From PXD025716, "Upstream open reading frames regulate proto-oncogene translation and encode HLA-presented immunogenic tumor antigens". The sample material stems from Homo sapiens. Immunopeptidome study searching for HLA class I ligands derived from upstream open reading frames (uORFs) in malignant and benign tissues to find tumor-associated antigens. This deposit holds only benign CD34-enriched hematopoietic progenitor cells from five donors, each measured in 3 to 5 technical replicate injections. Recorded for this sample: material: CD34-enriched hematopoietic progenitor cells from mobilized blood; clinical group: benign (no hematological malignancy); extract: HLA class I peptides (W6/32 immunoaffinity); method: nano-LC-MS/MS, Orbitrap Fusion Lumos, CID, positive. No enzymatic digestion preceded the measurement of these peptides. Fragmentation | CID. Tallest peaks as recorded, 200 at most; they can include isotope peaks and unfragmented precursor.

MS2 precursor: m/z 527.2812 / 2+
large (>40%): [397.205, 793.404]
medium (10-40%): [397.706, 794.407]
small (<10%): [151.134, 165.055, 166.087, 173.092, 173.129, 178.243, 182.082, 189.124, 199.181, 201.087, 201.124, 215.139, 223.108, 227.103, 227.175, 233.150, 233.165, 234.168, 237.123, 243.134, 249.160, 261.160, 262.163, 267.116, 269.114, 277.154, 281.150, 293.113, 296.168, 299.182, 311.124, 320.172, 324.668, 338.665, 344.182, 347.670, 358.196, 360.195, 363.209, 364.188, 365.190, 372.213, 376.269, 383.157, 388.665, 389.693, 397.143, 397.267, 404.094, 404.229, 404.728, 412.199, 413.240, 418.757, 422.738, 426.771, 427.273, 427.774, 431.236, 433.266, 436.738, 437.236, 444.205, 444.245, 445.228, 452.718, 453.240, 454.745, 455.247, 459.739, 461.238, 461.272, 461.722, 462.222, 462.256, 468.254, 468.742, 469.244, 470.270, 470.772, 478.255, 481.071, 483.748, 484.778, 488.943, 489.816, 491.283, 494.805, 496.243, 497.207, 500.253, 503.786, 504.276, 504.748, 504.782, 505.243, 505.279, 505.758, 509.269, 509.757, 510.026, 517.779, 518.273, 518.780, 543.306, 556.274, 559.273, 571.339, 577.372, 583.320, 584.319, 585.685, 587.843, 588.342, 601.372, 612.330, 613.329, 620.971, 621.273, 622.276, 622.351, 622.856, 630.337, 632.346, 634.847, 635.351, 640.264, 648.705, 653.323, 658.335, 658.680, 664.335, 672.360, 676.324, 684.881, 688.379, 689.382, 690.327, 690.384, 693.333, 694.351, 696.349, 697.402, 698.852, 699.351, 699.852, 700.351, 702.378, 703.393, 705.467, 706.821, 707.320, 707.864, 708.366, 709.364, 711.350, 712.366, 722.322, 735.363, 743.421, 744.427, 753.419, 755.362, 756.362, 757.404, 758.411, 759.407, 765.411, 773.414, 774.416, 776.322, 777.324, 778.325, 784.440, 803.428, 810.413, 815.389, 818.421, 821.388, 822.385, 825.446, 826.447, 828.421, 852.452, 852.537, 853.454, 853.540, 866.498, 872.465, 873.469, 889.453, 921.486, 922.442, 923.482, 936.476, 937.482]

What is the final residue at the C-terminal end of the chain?
Valine [V].

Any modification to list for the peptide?
No modifications to list.

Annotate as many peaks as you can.
233.165 is a2 | 234.168 is a2 iso1 | 261.160 is b2 | 262.163 is b2 iso1 | 281.150 is y2 | 320.172 is y5++ | 397.205 is y7++ | 397.706 is y7++ iso1 | 459.739 is b8-H2O++ | 468.742 is b8++ | 469.244 is b8++ iso1 | 518.273 is precursor-H2O++ | 571.339 is b5 | 676.324 is internal-PGRMAY | 696.349 is y6 | 702.378 is b6 | 773.414 is b7 | 774.416 is b7 iso1 | 793.404 is y7 | 794.407 is y7 iso1 | 889.453 is y8-NH3 | 936.476 is b8 | 937.482 is b8 iso1

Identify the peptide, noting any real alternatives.
1) FLPGRMAYV | 0.99
Probable co-eluting peptide: RAAPFSLEY (2+), giving 182.082 is y1 | 299.182 is b3 | 311.124 is y2 | 543.306 is b5 | 630.337 is b6 | 743.421 is b7 | 755.362 is y6 | 872.465 is b8